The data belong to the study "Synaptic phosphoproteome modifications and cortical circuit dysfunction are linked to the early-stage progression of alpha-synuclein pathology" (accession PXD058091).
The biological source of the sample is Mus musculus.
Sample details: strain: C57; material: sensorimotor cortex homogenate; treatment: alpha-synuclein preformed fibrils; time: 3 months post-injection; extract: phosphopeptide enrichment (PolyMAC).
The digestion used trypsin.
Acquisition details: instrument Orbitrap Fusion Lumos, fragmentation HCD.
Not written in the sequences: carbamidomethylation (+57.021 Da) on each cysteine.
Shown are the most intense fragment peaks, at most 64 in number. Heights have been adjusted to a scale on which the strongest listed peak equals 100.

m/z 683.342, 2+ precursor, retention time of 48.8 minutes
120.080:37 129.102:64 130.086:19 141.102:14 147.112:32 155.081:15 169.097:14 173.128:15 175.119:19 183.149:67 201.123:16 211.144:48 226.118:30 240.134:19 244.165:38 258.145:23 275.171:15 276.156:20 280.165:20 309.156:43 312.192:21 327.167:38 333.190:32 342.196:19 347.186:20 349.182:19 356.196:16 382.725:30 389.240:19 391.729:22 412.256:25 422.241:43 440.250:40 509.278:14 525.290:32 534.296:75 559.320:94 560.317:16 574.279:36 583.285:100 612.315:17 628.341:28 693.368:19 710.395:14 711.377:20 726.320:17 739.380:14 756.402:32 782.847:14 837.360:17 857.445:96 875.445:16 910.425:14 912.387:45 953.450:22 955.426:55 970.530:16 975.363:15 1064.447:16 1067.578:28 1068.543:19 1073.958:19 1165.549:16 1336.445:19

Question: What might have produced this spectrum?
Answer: LSPLTQS[Phospho]PLSSR (almost certain, 99%)

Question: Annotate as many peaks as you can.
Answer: 173.128 -> a2, 175.119 -> y1, 201.123 -> b2, 280.165 -> b3-H2O, 312.192 -> internal PLT, 349.182 -> y3, 440.250 -> internal PLTQ, 534.296 -> y10-H3PO4++, 559.320 -> y5, 574.279 -> y10-H2O++, 583.285 -> y10++, 628.341 -> y6-H3PO4, 726.320 -> y6, 756.402 -> y7-H3PO4, 837.360 -> y7-NH3, 857.445 -> y8-H3PO4, 955.426 -> y8, 970.530 -> y9-H3PO4, 1067.578 -> y10-H3PO4, 1165.549 -> y10

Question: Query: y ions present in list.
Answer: y1, y3, y5, y6, y8 and y10.